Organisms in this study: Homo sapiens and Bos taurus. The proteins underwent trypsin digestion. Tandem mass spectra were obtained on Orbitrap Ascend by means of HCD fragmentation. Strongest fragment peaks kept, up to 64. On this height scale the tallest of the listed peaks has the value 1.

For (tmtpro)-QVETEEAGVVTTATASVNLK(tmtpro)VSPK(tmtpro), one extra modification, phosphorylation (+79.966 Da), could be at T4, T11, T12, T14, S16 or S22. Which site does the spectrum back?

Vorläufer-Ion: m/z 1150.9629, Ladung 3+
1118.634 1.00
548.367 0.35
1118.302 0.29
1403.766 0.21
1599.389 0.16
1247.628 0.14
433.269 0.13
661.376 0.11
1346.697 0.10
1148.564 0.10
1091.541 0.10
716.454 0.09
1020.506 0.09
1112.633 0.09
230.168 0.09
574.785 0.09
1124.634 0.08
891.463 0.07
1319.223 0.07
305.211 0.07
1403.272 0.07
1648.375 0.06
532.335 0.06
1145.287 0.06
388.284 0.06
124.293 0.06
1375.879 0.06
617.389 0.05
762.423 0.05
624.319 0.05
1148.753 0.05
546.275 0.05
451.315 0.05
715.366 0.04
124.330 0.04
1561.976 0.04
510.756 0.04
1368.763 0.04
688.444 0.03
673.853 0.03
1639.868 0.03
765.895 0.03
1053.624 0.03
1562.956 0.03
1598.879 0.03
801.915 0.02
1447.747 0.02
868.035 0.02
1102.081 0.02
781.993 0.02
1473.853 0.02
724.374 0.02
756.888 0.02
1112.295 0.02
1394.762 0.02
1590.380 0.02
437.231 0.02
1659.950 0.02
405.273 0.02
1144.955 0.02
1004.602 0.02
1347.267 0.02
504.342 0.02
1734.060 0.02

Site: S22. Peptide: (tmtpro)-QVETEEAGVVTTATASVNLK(tmtpro)VS(ph)PK(tmtpro). y3 at 715.366, b20(2+) at 1319.223 and b21(2+) at 1368.763: consistent with S22, not with S16. What is seen for y3 at 715.366, b20(2+) at 1319.223 and b21(2+) at 1368.763 fits S22 and does not fit T14. With the modification on S22 there is a fit to y3 at 715.366, b20(2+) at 1319.223 and b21(2+) at 1368.763; with it on T12 there is not.

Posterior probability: 99%
Fragment matches: {"451.315": "y1", "548.367": "y2", "715.366": "y3", "1473.853": "y7", "1659.950": "y9", "433.269": "b1", "532.335": "b2", "661.376": "b3", "762.423": "b4", "891.463": "b5", "1020.506": "b6", "1091.541": "b7", "1148.564": "b8", "1247.628": "b9", "1346.697": "b10", "1447.747": "b11", "1319.223": "b20(2+)", "1368.763": "b21(2+)", "617.389": "y3-98", "716.454": "y4-98", "1148.753": "y5-98", "1375.879": "y7-98", "688.444": "y7-98(2+)", "1561.976": "y9-98", "1734.060": "y11-98", "1053.624": "y15-98(2+)", "1403.272": "b22-98(2+)", "405.273": "a1", "504.342": "a2", "1118.302": "p-98(3+)", "1144.955": "p-18(3+)", "1145.287": "p-17(3+)", "305.211": "tag ion", "1118.634": "p-98(3+) 13C"}